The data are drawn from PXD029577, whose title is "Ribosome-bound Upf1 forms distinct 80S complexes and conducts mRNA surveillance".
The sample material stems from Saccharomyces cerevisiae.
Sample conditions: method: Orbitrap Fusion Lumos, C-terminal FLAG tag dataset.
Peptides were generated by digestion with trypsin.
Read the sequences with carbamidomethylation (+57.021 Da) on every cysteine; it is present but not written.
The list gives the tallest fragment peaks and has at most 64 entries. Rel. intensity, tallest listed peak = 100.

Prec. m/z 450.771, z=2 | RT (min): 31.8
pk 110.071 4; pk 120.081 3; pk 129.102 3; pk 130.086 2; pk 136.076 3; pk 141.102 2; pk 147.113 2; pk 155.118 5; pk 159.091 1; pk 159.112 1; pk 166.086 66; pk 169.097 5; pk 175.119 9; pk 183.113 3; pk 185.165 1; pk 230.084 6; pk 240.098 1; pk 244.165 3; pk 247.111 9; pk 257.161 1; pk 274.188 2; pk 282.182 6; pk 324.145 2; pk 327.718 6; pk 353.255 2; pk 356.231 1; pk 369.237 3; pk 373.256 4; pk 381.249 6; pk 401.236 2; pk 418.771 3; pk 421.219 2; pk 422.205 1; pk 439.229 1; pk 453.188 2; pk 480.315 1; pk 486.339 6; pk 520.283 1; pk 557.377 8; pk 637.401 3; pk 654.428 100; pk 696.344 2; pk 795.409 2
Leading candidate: VM[Oxidation]PAIVVR - 0.99
Matched intensity: 61%
Bonds covered: 7 of 7
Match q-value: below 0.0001
Protein match: Large ribosomal subunit protein uL14A (RPL23A, P0CX41)
Residues: 73-80
Protein's organism: Saccharomyces cerevisiae
Peak annotations:
654.43: y6
247.11: b2
175.12: y1
557.38: y5
282.18: int(PAI)
486.34: y4
381.25: int(PAIV)
327.72: y6^2+
169.10: int(PA)
373.26: y3
637.40: y6-NH3
369.24: y7-CH4SO^2+
418.77: parent-CH4SO^2+
183.11: b2-CH4SO
141.10: int(PA-CO)
401.24: y7^2+
274.19: y2
257.16: y2-NH3
480.32: int(PAIVV)
356.23: y3-NH3